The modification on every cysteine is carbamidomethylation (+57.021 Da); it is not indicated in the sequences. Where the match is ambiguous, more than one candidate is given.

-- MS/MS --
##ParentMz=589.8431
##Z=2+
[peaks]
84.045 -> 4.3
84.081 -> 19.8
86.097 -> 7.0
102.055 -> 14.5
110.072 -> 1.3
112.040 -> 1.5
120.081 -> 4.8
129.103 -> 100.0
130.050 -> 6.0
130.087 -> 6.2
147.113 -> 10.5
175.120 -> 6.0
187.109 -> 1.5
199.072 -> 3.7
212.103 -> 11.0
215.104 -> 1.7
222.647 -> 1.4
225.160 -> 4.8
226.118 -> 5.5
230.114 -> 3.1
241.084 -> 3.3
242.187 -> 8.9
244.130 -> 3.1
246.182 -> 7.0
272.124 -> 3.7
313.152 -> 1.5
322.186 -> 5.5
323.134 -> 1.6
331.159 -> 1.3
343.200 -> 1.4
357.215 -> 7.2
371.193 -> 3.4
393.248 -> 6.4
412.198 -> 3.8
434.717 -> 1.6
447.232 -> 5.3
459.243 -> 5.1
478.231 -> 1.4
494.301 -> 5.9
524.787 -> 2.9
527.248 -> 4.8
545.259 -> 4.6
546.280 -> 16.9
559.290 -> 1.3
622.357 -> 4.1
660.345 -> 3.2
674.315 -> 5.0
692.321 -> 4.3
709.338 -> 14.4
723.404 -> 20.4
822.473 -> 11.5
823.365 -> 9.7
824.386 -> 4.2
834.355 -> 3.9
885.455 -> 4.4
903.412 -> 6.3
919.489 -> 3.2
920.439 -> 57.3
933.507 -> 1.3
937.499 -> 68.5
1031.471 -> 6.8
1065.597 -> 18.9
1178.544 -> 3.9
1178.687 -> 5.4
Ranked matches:
- LKDVTQTFVK | very high
Modifications: none; Elemental formula: C54H91N13O16; Precursor error: +0.8 ppm; Matched intensity: 57%; Bond coverage: 9 of 9; Protein: ATP synthase subunit alpha (BJF96_g10129, A0A2J8E1K6); Species: Verticillium dahliae; Residues whose order the peaks leave open: none
Matched peaks: 129.103 is y1-H2O+; 937.499 is y8+; 723.404 is y6+; 84.081 is K-NH3 immonium; 1065.597 is y9+; 822.473 is y7+; 147.113 is y1+; 242.187 is b2+; 357.215 is b3+; 86.097 is L/I immonium; 246.182 is y2+; 393.248 is y3+; 130.087 is y1-NH3+; 494.301 is y4+; 1178.687 is prec+; 225.160 is b2-NH3+; 120.081 is F immonium; 84.045 is Q-NH3 immonium; 622.357 is y5+; 919.489 is y8-H2O+; 524.787 is y9-NH3++; 343.200 is b6++; 478.231 is int. TQTF; 933.507 is b8+

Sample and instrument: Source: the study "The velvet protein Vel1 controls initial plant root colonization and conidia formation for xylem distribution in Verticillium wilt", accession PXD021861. The biological source of the sample is Verticillium dahliae JR2. Sample details: strain: JR2; material: mycelium; medium: potato dextrose medium; time: 72 h growth; extract: GFP-Trap affinity pull-down. Enzyme: trypsin. Recorded on Q Exactive HF. Where isotope peaks gave a fragment's charge, it was converted to its singly charged m/z.